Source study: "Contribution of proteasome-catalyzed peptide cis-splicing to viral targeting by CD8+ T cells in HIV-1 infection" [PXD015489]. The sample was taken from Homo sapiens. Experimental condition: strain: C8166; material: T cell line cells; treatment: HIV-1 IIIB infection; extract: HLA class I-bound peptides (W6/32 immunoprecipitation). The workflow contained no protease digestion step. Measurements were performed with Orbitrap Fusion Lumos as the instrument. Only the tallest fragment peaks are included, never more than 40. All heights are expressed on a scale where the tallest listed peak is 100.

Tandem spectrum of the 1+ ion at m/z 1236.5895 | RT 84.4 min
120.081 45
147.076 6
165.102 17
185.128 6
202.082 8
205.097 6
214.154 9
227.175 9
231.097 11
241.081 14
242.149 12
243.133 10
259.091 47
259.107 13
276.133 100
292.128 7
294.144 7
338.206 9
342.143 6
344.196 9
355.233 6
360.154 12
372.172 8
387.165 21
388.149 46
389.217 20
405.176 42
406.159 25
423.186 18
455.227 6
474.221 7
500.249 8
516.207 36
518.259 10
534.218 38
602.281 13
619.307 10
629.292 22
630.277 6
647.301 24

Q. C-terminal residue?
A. The residue is tryptophan (W).

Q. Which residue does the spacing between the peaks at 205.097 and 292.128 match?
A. A residue mass of 87.032, that of serine (S), matches the observed gap of 87.031.

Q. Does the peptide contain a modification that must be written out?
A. No, there is none to report.

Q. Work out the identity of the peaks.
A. 205.097 (y1 +W) | 292.128 (y2 +S) | 259.091 (b2 +EE) | 406.159 (b3 +F) | 534.218 (b4 +Q) | 647.301 (b5 +I) | 629.292 (b5-18) | 630.277 (b5-17) | 231.097 (a2) | 619.307 (a5) | 355.233 (internal-QIL) | 387.165 (internal-EFQ-18) | 389.217 (internal-FQI) | 405.176 (internal-EFQ) | 518.259 (internal-EFQI) | 120.081 (immonium F)

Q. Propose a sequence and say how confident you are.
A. EEFQILANSW, probability 0.99

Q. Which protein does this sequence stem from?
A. Dolichyl-diphosphooligosaccharide--protein glycosyltransferase subunit MAGT1 (MAGT1, Q9H0U3), residues 95 to 104.

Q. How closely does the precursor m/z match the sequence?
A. The calculated value is m/z 1236.5895, and the resulting error is 0.0 ppm.

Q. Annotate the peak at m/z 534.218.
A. The peak at m/z 534.218 belongs to b4, i.e. the first 4 residues (EEFQ), charge 1+.